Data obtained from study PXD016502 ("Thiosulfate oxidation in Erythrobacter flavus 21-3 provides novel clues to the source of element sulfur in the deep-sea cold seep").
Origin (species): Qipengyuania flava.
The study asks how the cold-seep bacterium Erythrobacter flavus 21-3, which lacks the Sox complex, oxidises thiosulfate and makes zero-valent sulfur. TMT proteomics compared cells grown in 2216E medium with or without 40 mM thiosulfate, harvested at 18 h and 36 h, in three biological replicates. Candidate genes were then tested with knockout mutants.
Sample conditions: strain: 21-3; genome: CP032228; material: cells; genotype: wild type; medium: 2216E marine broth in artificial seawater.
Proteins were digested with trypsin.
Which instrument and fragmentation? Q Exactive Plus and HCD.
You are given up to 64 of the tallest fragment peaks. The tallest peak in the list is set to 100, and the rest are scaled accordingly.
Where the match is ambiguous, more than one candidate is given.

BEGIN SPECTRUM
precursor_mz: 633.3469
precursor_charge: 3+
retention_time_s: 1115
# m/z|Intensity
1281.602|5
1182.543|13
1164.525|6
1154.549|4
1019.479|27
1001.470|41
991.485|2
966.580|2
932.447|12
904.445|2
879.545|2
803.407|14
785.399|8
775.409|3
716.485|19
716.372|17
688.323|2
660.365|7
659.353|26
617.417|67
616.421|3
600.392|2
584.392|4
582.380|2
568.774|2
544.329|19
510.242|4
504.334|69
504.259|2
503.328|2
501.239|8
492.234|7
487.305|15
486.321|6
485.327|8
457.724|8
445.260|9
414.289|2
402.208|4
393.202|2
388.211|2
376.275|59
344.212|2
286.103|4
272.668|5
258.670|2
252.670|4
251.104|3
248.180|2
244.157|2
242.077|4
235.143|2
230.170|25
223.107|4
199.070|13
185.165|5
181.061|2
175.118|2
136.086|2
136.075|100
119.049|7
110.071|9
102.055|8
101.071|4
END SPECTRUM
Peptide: (tmt)-NTVDGSESYVLQK(tmt)
Posterior probability: 99%
Runners-up: nothing close
Calculated monoisotopic mass: 1897.0199 Da
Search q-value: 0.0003
Residues whose order the peaks leave open: none
Fragment matches:
immonium Q	101.071
immonium E	102.055
immonium Y	136.075
SY-CO internal	223.107
intact tag	230.170
y2-NH3^2+	244.157
SY internal	251.104
y2^2+	252.670
b1	344.212
y1	376.275
b2	445.260
y2-H2O	486.321
y2-NH3	487.305
y2	504.334
b3	544.329
y3-NH3	600.392
y3	617.417
b4	659.353
b5	716.372
y4	716.485
a6	775.409
b6-H2O	785.399
b6	803.407
y5	879.545
b7	932.447
y6	966.580
a8	991.485
b8-H2O	1001.470
b8	1019.479
a9	1154.549
b9-H2O	1164.525
b9	1182.543
b10	1281.602